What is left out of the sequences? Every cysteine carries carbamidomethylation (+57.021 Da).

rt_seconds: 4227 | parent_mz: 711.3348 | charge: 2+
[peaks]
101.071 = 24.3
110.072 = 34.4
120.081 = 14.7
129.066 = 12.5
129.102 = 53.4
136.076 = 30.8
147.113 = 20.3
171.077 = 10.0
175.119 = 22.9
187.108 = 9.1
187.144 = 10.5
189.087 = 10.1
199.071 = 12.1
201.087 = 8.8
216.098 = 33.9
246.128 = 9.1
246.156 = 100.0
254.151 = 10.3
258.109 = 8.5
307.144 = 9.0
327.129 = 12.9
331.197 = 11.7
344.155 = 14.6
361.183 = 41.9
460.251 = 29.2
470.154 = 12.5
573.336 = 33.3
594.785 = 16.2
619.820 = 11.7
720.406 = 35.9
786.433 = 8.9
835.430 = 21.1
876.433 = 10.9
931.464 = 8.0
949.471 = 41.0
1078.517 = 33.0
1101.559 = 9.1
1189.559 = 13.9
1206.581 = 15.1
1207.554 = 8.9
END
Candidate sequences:
* TNQENDFLVDAR - 0.99
Chemical formula: C59H92N18O23; Protein match: Calponin-homology (CH) domain-containing protein (NEMVEDRAFT_v1g239614, A7RNL3); Organism: Nematostella vectensis; Cleavage: one end was not made by the enzyme; Order not shown by the fragments: T1-N2
Explained peaks:
y2	246.156
y3	361.183
y8	949.471
y6	720.406
b2	216.098
y5	573.336
y9	1078.517
y4	460.251
Imm-Q	101.071
y1	175.119
y7	835.430
y10-H2O²⁺	594.785
y10	1206.581
Imm-F	120.081
b3	344.155
y10-NH3	1189.559
b3-NH3	327.129
b2-NH3	199.071
internal-QE	258.109
y8-H2O	931.464

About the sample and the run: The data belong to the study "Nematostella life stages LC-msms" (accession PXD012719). In terms of species, the sample is from Nematostella vectensis. The study compares proteomes, especially toxin abundances, across life stages of the sea anemone Nematostella vectensis. Unfertilized eggs (4 replicates) were re-run separately from other stages to avoid carry-over of abundant adult toxins, and one adult female sample was re-run for comparability with the earlier dataset. Peptides were generated by digestion with trypsin. The measurements used Q Exactive as the mass spectrometer and HCD for fragmentation.